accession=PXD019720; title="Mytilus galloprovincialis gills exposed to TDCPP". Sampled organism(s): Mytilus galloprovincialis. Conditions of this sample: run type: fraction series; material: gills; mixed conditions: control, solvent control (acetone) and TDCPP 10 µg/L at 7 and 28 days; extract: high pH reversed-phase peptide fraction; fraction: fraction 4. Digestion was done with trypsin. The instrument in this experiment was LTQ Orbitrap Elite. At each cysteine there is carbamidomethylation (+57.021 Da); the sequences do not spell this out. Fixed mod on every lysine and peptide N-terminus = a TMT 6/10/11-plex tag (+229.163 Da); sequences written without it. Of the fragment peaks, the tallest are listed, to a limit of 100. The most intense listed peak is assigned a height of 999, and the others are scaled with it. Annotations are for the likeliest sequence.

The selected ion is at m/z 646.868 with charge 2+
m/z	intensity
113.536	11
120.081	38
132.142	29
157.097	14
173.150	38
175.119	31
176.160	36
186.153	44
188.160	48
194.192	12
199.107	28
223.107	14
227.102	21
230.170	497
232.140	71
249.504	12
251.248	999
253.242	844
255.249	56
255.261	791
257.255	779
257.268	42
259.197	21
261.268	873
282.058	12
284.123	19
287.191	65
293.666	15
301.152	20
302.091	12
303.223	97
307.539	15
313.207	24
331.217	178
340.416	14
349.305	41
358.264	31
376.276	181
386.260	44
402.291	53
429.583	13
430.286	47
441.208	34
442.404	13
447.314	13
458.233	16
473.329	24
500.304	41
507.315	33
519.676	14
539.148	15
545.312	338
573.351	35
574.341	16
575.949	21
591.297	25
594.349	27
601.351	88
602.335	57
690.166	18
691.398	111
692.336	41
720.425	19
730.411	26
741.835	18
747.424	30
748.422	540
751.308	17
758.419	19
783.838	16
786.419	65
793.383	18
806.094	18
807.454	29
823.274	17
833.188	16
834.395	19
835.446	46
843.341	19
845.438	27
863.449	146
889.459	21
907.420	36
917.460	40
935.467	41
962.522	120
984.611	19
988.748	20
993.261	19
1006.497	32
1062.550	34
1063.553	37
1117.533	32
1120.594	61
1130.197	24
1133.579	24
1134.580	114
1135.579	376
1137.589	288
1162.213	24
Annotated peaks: {"230.170": "tag ion", "303.223": "a1", "331.217": "b1", "358.264": "y1-H2O", "376.276": "y1", "402.291": "a2", "430.286": "b2", "507.315": "y2", "545.312": "b3", "574.341": "a4", "594.349": "y3", "602.335": "b4", "691.398": "y4", "730.411": "y5-H2O", "748.422": "y5", "758.419": "a6", "786.419": "b6", "845.438": "y6-H2O", "863.449": "y6", "889.459": "a7", "917.460": "b7", "962.522": "y7"}
Assignment: TVDGPSMK
Confidence in the match: 0.99
Modified residues: only the fixed ones
Molecular formula: C50[13C]8H99N11[15N]2O17S
Theoretical neutral mass: 1291.7212 Da
Bonds covered: 7 of 7
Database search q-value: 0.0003
Neutral mass: 1291.721 Da